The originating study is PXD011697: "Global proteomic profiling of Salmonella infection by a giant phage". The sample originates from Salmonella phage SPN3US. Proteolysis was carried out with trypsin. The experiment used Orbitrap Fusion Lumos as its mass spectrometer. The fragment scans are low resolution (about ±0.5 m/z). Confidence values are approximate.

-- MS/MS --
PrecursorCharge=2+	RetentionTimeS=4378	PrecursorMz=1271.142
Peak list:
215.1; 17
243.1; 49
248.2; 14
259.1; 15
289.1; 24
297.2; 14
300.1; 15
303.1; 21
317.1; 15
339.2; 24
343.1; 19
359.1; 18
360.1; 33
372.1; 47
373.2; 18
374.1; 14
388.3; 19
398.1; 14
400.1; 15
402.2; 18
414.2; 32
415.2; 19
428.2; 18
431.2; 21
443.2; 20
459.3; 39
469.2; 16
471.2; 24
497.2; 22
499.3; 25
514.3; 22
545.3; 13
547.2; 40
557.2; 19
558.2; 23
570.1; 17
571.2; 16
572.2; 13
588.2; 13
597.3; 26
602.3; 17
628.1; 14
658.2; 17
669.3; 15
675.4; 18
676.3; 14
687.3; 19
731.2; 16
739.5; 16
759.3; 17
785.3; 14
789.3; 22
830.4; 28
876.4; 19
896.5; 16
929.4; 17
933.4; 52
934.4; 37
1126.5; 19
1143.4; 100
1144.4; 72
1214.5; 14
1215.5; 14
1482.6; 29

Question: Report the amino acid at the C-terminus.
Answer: K, that is, lysine.

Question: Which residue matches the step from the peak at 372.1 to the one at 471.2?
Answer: Gap 99.1: valine (V), residue mass 99.1.

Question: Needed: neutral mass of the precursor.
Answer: 2540.269 Da, found by subtracting 1.00728 from the m/z and multiplying the difference by 2.

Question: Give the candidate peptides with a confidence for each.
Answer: LEEVGC(cam)AAVMPLGAPIGSNQGLETK (prob. 99%)

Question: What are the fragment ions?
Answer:
215.1 a2
243.1 b2
248.2 y2
359.1 y3-H2O
372.1 b3
443.2 a4
471.2 b4
547.2 y5
675.4 y6
731.2 a7
759.3 b7
789.3 y7
830.4 b8
876.4 y8
929.4 b9
933.4 y9
934.4 y9 iso1
1126.5 y11-NH3
1143.4 y11
1144.4 y11 iso1
1214.5 y12 or y24++

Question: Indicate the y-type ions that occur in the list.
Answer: y2, y5, y6, y7, y8, y9 and y11.